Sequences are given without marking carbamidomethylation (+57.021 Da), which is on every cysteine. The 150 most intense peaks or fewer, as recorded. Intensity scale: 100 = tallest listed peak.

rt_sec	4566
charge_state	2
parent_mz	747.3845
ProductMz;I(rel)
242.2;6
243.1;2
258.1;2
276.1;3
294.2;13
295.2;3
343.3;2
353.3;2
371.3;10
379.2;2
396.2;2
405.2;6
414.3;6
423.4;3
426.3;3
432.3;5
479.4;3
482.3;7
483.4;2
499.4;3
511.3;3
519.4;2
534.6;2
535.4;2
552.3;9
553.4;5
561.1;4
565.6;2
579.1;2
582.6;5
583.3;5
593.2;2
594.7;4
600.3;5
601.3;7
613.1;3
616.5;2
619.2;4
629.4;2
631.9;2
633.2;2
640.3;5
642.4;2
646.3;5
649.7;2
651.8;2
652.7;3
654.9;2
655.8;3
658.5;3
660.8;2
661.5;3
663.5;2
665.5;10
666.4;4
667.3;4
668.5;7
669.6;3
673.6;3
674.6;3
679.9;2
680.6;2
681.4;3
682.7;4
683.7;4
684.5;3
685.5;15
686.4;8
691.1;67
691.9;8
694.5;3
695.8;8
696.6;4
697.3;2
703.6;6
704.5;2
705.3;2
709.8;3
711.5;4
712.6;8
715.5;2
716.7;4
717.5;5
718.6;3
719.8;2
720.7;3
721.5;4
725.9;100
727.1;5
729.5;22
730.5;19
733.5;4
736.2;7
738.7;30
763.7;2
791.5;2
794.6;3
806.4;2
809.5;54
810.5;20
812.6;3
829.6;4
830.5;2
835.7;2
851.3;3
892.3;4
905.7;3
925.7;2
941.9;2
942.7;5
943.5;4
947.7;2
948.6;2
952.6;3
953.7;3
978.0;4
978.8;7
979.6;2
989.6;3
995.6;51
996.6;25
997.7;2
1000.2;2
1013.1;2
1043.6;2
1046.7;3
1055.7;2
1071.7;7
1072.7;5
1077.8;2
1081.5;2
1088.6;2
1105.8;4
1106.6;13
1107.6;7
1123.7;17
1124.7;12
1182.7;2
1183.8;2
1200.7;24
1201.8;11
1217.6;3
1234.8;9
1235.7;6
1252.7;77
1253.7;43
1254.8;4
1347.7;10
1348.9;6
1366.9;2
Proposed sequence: IKEQWGSLEEFK (confident)
Modifications: none; Formula: C69H104N16O21; Monoisotopic mass: 1492.7562 Da; Protein: Superoxide dismutase [Mn/Fe] 1 (sodA, P0A0J1); Species: Staphylococcus aureus; Neutral mass: 1492.754 Da
What each peak is: 242.2 b2; 294.2 y2; 343.3 a3; 353.3 b3-H2O; 371.3 b3; 482.3 b4-NH3; 483.4 b4-NH3+i; 499.4 b4; 552.3 y4; 665.5 y5; 666.4 y5+i; 668.5 b5-NH3; 669.6 b5-NH3+i; 685.5 b5; 686.4 b5+i; 691.1 y11(2+); 738.7 precursor-H2O(2+); 791.5 y7-H2O; 809.5 y7; 810.5 y7+i; 829.6 b7; 830.5 b7+i; 942.7 b8; 943.5 b8+i; 995.6 y8; 996.6 y8+i; 1106.6 y9-NH3; 1107.6 y9-NH3+i; 1123.7 y9; 1124.7 y9+i; 1182.7 b10-H2O; 1200.7 b10; 1201.8 b10+i; 1252.7 y10; 1253.7 y10+i; 1347.7 b11; 1348.9 b11+i

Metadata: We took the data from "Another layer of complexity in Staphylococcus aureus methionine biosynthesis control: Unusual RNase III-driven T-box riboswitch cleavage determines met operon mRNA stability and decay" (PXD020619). The sample originates from Staphylococcus aureus subsp. aureus str. Newman. Protease used: trypsin. Which fragmentation method? CID. Fragment masses are of low resolution, good to about 0.5 m/z.